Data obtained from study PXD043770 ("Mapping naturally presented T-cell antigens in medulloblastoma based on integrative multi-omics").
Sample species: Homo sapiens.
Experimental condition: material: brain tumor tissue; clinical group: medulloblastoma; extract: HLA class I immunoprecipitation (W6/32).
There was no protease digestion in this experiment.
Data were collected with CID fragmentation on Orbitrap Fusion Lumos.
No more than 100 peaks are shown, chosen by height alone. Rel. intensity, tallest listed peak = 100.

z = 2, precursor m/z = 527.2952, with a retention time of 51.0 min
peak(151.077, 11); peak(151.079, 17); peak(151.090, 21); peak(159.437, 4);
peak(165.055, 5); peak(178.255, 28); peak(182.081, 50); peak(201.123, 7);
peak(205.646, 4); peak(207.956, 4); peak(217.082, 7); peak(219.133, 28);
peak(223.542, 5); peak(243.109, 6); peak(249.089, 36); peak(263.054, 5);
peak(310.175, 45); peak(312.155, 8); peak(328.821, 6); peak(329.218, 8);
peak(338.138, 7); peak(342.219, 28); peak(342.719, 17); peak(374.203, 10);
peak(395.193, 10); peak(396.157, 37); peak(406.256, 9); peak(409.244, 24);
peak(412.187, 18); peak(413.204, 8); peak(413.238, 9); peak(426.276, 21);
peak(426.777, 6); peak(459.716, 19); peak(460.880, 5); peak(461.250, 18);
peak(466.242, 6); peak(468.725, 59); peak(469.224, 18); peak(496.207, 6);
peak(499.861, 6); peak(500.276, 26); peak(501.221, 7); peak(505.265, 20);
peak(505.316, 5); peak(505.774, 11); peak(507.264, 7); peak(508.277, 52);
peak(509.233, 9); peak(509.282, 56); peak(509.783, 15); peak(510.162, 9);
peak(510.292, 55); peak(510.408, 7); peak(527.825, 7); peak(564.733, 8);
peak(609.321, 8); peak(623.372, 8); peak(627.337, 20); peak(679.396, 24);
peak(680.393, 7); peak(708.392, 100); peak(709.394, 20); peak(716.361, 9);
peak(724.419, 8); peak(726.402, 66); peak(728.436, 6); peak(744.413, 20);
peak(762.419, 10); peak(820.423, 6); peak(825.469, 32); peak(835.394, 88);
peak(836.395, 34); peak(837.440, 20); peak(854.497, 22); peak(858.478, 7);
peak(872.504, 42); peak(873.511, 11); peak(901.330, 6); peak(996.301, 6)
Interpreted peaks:
  182.08 y_1
  310.18 y_2
  409.24 y_3
  623.37 y_5
  724.42 y_6
  825.47 y_7
  413.24 y_7 2+
  744.41 b_7
  872.50 b_8
  312.16 b_3-H2O
  413.20 b_4-H2O
  627.34 b_6-H2O
  726.40 b_7-H2O
  854.50 b_8-H2O
  201.12 a_2
  329.22 int(TVK)
  873.51 b_8 M+1
Leading candidate: EVTTLTVKY, probability 99%
Monoisotopic mass: 1052.5754 Da
Error: +0.4 ppm
Intensity explained: 25%
Bond coverage: 6 of 8
Source protein: Protocadherin-12 (PCDH12, Q9NPG4)
Residues: 26-34
Measured neutral mass: 1052.576 Da
Order not fixed by the main ion series: E1-V2, L5-T6